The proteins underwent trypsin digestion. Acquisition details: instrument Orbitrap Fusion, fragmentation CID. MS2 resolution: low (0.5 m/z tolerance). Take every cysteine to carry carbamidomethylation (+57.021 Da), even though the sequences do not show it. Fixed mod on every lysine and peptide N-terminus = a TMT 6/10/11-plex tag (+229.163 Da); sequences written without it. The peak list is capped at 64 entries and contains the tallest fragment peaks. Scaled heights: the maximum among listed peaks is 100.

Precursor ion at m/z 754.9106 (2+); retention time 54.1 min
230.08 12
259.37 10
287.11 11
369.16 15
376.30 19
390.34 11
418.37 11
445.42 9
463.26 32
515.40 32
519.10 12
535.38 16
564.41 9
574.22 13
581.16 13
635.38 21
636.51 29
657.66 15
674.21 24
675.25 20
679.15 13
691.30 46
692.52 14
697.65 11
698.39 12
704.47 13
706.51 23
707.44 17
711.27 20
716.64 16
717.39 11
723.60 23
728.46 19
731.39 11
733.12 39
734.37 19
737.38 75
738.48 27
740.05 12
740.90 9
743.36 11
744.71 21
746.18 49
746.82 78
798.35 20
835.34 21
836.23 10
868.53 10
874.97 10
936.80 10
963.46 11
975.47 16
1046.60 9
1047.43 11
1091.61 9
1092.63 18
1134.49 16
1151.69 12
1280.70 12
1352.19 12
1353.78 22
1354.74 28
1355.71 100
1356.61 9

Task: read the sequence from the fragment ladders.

The neutral mass is 1507.807 Da for the 2+ precursor at m/z 754.9106.

From the C-terminus, the y series, with water plus one proton (19.018) as its origin:
y1 376.30: +357.28 = K(+229.16)
y2 463.26: +86.96 = S
y4 635.38: +172.12 = maybe A + T, or D + G; order not shown
y6 835.34: +199.96 = maybe A + E, or L/I + S, or T + V; order not shown
y7 963.46: +128.12 = Q
y? 1091.61: +128.15 = maybe Q, or A + G; order not shown
Going from the last y ion to the whole peptide (MH+): 417.20 = maybe G + M, or S + T, after taking off the terminal +229.16; order not shown

From the N-terminus, the b series, with one proton (1.007) as its origin:
b1 287.11: +286.10 = G with the terminal +229.16
b? 674.21: +387.10 = residues not identified by this step
b? 975.47: +301.26 = maybe D + W; order not shown
b? 1046.60: +71.13 = A
Subtract the last b ion from the whole peptide (MH+, less water): 444.20 = maybe K(+229.16) + S; order not shown

Across the two ladders, b 287.11 to the complement of y 1091.61: 131.10 = M
Across the two ladders, b 975.47 to the complement of y 635.38: 101.03 = T

Reading, N- to C-terminus: GM[gap 128.15]Q[gap 199.96]TASK (unresolved stretches are given as masses).

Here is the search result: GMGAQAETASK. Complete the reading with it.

128.15: GA, 128.059 by calculation
199.96: AE, 200.080 by calculation
The peptide's calculated mass is 1507.807 Da.

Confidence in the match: very high, 99%
Annotation:
* 287.11 = b1
* 376.30 = y1
* 390.34 = a2
* 418.37 = b2 or y6(2+)
* 463.26 = y2
* 635.38 = y4
* 674.21 = b5
* 746.18 = parent-H2O(2+)
* 746.82 = parent-NH3(2+)
* 835.34 = y6
* 836.23 = y6 isotope
* 963.46 = y7
* 975.47 = b8
* 1046.60 = b9
* 1091.61 = y9